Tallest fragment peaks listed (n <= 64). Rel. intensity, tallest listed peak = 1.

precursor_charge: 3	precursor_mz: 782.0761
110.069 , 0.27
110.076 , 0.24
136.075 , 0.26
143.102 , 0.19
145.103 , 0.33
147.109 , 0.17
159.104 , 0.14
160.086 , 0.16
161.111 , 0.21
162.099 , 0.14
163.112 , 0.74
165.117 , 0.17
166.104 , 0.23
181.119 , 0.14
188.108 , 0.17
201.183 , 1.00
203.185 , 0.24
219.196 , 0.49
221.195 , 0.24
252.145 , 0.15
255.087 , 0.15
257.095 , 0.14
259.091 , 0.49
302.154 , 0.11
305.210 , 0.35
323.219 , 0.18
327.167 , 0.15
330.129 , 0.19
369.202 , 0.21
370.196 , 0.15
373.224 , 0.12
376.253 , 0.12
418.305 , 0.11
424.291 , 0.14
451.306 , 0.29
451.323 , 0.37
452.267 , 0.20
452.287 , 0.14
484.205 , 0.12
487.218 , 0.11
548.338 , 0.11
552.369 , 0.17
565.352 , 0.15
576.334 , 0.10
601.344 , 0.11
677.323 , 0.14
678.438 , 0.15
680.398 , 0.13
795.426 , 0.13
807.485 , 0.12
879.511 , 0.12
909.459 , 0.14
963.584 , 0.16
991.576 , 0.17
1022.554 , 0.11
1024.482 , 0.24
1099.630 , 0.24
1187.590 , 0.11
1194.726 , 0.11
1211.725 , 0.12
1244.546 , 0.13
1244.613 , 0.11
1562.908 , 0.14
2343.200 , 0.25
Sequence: (itraq8)-FVENDDYGHGVELNK(itraq8) (confidence 99%)
Precursor mass error: +4.6 ppm; Matched intensity: 21%; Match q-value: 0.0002; Protein: Major facilitator superfamily (MFS) profile domain-containing protein (Ahy_A03g011713, A0A445DRP0); Position in protein: 498-512
Identified fragments: 110.069 = immonium H | 136.075 = immonium Y | 305.210 = intact tag | 424.291 = a_1 | 451.323 = y_1 | 452.287 = b_1 | 548.338 = y_2-NH3 | 565.352 = y_2 | 678.438 = y_3 | 680.398 = b_3 | 807.485 = y_4 | 909.459 = b_5 | 963.584 = y_6 | 1024.482 = b_6

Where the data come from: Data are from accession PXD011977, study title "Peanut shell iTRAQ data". Sampled organism(s): Arachis hypogaea. Sample conditions: run type: fraction series; material: shell; extract: high-pH reversed-phase peptide fraction; itraq channels: mixed treatment conditions. The peptides result from digestion with trypsin. The instrument used was TripleTOF 5600.